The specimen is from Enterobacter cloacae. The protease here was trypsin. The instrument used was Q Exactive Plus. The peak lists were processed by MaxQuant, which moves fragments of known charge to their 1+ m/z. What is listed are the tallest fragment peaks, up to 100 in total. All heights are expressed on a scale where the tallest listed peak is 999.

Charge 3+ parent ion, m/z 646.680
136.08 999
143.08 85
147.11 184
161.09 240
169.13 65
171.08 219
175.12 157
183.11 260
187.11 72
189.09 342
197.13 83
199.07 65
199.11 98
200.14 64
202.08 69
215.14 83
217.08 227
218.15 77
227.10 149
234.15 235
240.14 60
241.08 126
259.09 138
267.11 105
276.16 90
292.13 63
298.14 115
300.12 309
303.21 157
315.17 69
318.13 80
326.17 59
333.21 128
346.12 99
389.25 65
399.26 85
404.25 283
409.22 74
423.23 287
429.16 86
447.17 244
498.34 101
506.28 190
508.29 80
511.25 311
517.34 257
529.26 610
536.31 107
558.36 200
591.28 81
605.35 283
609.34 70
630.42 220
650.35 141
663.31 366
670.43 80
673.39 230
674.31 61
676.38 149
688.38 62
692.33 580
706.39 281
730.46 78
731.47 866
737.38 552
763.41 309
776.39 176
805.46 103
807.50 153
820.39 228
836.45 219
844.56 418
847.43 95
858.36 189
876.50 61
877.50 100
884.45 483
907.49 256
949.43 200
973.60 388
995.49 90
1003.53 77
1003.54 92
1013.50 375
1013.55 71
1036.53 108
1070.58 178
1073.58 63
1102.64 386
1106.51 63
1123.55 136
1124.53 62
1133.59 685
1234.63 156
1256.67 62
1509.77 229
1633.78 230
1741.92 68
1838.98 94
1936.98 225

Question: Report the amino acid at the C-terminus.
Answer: Lysine, written K.

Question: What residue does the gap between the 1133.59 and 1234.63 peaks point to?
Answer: A difference of 101.04 is observed; it matches threonine (T), residue mass 101.05.

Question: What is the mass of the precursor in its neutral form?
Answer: With 1.00728 as the proton mass, (m/z − 1.00728) × 3 = 1937.018 Da.

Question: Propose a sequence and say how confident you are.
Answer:
#1 VPSAIHVTPEAYDGGLLAK (prob. 0.99)

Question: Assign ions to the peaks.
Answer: 136.08 -> Imm-Y; 147.11 -> y1; 169.13 -> a2; 197.13 -> b2; 200.14 -> y2-H2O; 218.15 -> y2; 298.14 -> int PEA; 409.22 -> int SAIH; 506.28 -> int PSAIH; 558.36 -> y6; 605.35 -> b6; 673.39 -> y7; 805.46 -> b8; 836.45 -> y8; 907.49 -> y9; 1036.53 -> y10; 1133.59 -> y11; 1234.63 -> y12; 1741.92 -> y17; 1838.98 -> y18